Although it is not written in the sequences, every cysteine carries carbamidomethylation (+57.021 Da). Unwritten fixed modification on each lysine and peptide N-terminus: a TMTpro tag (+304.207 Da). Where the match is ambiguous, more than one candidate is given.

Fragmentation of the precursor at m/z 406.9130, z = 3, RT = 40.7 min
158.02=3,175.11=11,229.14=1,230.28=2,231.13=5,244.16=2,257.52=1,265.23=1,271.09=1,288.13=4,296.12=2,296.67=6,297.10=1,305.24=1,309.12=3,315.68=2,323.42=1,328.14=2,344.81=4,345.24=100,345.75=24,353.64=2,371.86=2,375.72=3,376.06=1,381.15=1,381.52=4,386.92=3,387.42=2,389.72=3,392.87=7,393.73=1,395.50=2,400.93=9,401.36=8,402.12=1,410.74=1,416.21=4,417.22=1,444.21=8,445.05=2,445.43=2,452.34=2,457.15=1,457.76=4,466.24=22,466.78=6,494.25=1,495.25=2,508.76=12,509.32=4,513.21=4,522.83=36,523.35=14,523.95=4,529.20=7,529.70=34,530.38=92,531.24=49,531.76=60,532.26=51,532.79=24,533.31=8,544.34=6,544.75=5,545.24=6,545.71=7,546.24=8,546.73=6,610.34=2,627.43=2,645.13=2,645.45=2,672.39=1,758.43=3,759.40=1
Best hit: RIDNQLR, probability 98%
Modifications: only the fixed ones
Elemental formula: C45[13C]7H92N16[15N]2O15
Monoisotopic mass: 1217.7165 Da
Explained intensity: 38%
Bond coverage: 5 of 6
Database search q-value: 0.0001
Source protein: Protein translocase subunit SecA (secA, A0A291Q9L4)
Taxon: Streptomyces formicae
Residues whose order the peaks leave open: I2-D3
Explained peaks: [(175.11, "y1"), (288.13, "y2"), (416.21, "y3"), (530.38, "y4"), (758.43, "y6"), (345.24, "b3++"), (466.24, "b5++"), (522.83, "b6++"), (400.93, "parent-H2O+++"), (417.22, "y3 isotope"), (759.40, "y6 isotope")]

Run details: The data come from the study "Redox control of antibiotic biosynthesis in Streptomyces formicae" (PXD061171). The analysed material came from Streptomyces formicae. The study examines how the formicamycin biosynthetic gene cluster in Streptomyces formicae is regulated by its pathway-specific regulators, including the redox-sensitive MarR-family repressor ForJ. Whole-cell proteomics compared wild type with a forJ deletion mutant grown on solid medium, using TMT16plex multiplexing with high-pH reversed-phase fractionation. Sample details: material: whole-cell biomass; medium: SFM agar; time: 5 days growth. Protease for the digest: trypsin. Tandem mass spectra were obtained on Orbitrap Eclipse by means of CID fragmentation. Expect fragment mass errors of up to 0.5 m/z.